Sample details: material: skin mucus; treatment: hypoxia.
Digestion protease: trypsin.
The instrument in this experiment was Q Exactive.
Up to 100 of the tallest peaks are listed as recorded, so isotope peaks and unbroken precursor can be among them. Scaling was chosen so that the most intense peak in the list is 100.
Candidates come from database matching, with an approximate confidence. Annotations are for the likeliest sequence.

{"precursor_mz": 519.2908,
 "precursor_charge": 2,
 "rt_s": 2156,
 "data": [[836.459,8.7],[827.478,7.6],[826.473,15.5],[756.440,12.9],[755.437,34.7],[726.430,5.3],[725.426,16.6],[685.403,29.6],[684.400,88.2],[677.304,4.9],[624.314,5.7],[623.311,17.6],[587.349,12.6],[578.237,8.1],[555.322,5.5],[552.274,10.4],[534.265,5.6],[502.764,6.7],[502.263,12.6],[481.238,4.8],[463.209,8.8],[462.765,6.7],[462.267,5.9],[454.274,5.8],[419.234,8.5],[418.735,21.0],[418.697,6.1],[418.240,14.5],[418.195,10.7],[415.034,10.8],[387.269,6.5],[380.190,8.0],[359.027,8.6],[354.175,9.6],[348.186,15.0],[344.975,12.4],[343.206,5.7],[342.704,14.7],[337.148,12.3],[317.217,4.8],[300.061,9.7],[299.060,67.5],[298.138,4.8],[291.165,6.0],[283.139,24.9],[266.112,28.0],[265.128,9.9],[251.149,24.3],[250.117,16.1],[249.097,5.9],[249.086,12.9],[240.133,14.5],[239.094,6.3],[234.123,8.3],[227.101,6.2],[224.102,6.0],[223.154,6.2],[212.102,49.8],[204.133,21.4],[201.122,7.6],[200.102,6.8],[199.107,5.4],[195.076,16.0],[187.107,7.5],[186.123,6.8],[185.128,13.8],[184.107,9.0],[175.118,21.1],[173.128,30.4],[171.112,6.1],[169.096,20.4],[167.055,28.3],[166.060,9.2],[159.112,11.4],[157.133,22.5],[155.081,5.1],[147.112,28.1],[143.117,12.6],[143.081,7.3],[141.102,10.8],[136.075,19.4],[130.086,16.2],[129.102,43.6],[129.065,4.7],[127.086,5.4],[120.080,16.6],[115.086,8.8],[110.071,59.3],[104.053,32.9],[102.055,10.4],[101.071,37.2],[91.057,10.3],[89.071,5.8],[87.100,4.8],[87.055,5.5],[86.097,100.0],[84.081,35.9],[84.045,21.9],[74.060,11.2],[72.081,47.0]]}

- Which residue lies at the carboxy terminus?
  R, arginine.

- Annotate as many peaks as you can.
  86.097 [immonium L/I], 684.400 [y(6)], 212.102 [b(2)], 72.081 [immonium V], 755.437 [y(7)], 685.403 [y(6) iso1], 266.112 [b(3)-NH3], 283.139 [b(3)], 84.045 [immonium E-H2O], 175.118 [y(1)], 195.076 [b(2)-NH3], 826.473 [y(8)], 342.704 [y(6)++], 240.133 [int(PAA)], 756.440 [y(7) iso1], 587.349 [y(5)], 337.148 [b(4)-NH3], 102.055 [immonium E], 265.128 [b(3)-H2O], 354.175 [b(4)], 184.107 [a(2)], 827.478 [y(8) iso1], 462.765 [y(9)++ iso1], 387.269 [y(3)], 462.267 [y(9)++], 343.206 [y(6)++ iso1], 87.055 [a(1)], 87.100 [immonium L/I iso1], 298.138 [int(PAE)]

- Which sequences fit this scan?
  1. NPAAPAEIVR [99%]
Looks chimeric with: LHETAAM[+15.9949]AAQHSMVDDGSGK, charge 4, m/z 518.74; its peaks: 147.112 [y(1)], 204.133 [y(2)], 251.149 [b(2)], 291.165 [y(3)], 348.186 [y(4)], 380.190 [b(3)], 463.209 [y(5)], 481.238 [b(4)], 552.274 [b(5)], 578.237 [y(6)], 623.311 [b(6)], 677.304 [y(7)]